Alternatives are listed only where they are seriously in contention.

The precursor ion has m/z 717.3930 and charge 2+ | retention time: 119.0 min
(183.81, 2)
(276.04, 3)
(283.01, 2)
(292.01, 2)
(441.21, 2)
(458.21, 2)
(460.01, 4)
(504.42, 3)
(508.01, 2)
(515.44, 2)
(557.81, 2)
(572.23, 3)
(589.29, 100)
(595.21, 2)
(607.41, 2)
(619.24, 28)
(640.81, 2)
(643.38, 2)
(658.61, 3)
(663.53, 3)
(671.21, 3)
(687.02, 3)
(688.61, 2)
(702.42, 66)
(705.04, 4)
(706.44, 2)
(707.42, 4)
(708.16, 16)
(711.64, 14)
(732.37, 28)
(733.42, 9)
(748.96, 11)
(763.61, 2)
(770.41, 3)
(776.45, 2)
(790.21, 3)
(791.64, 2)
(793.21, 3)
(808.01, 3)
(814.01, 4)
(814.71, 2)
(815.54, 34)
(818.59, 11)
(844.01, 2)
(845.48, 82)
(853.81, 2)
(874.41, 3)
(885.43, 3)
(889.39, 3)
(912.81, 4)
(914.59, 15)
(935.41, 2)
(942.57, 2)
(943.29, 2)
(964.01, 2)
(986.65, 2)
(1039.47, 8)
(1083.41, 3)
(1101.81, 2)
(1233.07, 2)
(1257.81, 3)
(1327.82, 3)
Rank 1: GYIDAVILPSETR
How sure: confident
PTMs: none; Calculated monoisotopic mass: 1432.7562 Da; Precursor error: +10.6 ppm; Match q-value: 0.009
Fragment assignments: 276.04 [y(2)], 589.29 [y(5)], 702.42 [y(6)], 815.54 [y(7)], 914.59 [y(8)], 619.24 [b(6)], 732.37 [b(7)], 845.48 [b(8)], 942.57 [b(9)], 572.23 [y(5)-NH3], 708.16 [prec-H2O^2], 733.42 [b(7) isotope]

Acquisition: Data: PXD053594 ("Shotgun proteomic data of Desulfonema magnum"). The biological source of the sample is Desulfonema magnum str. Montpellier. Sample details: material: cells; medium: malate; extract: whole-cell lysate, in-solution tryptic digest (shotgun). Proteins were subjected to digestion with trypsin. Tandem mass spectra were obtained on Bruker Daltonics amaZon series. Low-resolution MS/MS; allow 0.5 m/z on fragment masses.